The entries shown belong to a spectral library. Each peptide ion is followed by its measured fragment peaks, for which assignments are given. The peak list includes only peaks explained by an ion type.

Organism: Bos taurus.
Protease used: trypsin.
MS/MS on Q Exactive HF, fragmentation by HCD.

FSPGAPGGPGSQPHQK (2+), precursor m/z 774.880
110.071, 5 immonium H / 120.080, 6 immonium F / 129.101, 9 y_1-H2O / 147.112, 9 y_1 / 207.112, 6 a_2 / 226.118, 45 internal PGA / 242.114, 7 internal SPG / 258.144, 4 y_2-NH3 / 275.171, 9 y_2 / 313.149, 8 internal SQP
363.177, 6 internal QPH / 437.216, 5 internal PGAPGG / 442.208, 5 b_5-H2O / 460.218, 13 b_5 / 509.282, 21 y_4 / 536.271, 6 y_11-H2O++ / 545.273, 69 y_11++ / 580.790, 8 y_12++ / 600.303, 5 y_13-H2O++ / 629.285, 8 b_14-NH3++
657.830, 49 y_14++ / 878.452, 16 y_8 / 935.461, 11 y_9 / 1089.540, 100 y_11
Chance of being right: 0.99

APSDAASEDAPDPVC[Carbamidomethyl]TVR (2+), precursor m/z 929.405
141.102, 17 a_2 / 175.119, 71 y_1 / 274.189, 20 y_2 / 442.190, 20 b_5 / 600.265, 19 b_7 / 664.296, 19 y_12-H2O++ / 731.382, 100 y_6 / 943.466, 69 y_8 / 1014.503, 41 y_9 / 1129.531, 35 y_10
1258.562, 26 y_11 / 1345.603, 49 y_12 / 1416.640, 40 y_13
Chance of being right: 0.90

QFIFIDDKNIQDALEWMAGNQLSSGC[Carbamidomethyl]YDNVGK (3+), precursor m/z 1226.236
120.081, 13 immonium F / 129.102, 10 y_1-H2O / 147.113, 9 y_1 / 159.092, 50 immonium W / 186.123, 10 y_2-H2O / 204.134, 69 y_2 / 233.166, 8 internal FI-CO / 243.107, 9 internal NQ / 243.133, 8 internal LE / 244.092, 12 internal QD
248.139, 35 a_2 / 258.123, 12 b_2-H2O / 261.159, 9 internal FI / 276.134, 54 b_2 / 303.203, 16 y_3 / 315.130, 8 internal QDA / 316.130, 9 internal EW / 318.127, 7 internal WM / 372.192, 22 b_3-NH3 / 389.218, 47 b_3
417.246, 26 y_4 / 429.216, 8 internal LEW / 518.279, 8 b_4-H2O / 519.261, 21 b_4-NH3 / 532.271, 21 y_5 / 536.287, 20 b_4 / 632.345, 12 b_5-NH3 / 649.370, 10 b_5 / 695.335, 21 y_6 / 730.857, 10 b_12-NH3++
739.373, 11 b_12++ / 746.389, 6 b_6-H2O / 766.382, 13 b_13-NH3++ / 774.887, 18 b_13++ / 831.425, 10 b_14++ / 855.361, 15 y_7 / 861.416, 6 b_7-H2O / 886.950, 8 b_15-H2O++ / 887.447, 10 b_15-NH3++ / 895.951, 15 b_15++
912.383, 43 y_8 / 980.481, 9 b_16-NH3++ / 988.990, 9 b_16++ / 999.417, 46 y_9 / 1069.417, 8 y_10-NH3 / 1086.449, 100 y_10 / 1104.531, 11 b_9-NH3 / 1121.551, 7 b_9 / 1199.535, 53 y_11 / 1216.628, 6 b_10-H2O
1217.620, 16 b_10-NH3 / 1234.645, 13 b_10 / 1310.566, 15 y_12-NH3 / 1327.593, 17 y_12 / 1345.673, 10 b_11-NH3 / 1362.706, 9 b_11 / 1402.681, 13 b_25-H2O++ / 1441.638, 20 y_13 / 1460.705, 10 b_12-NH3 / 1477.721, 6 b_12
1481.633, 15 y_14-NH3 / 1498.657, 61 y_14 / 1531.743, 9 b_13-NH3 / 1552.673, 13 y_15-NH3 / 1569.693, 55 y_15 / 1661.856, 7 b_14 / 1700.741, 22 y_16 / 1773.869, 10 b_15-NH3 / 1790.895, 15 b_15 / 1886.829, 10 y_17
Chance of being right: 0.99

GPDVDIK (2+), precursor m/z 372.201
127.087, 45 a_2 / 129.102, 71 y_1-H2O / 130.086, 45 y_1-NH3 / 147.113, 95 y_1 / 155.081, 26 b_2 / 242.188, 10 y_2-H2O / 260.197, 100 y_2 / 270.109, 25 b_3 / 312.156, 5 internal PDV / 330.129, 39 internal DVD
343.690, 22 y_6++ / 375.226, 15 y_3 / 427.181, 27 internal PDVD / 474.292, 15 y_4 / 589.317, 58 y_5
Chance of being right: 0.99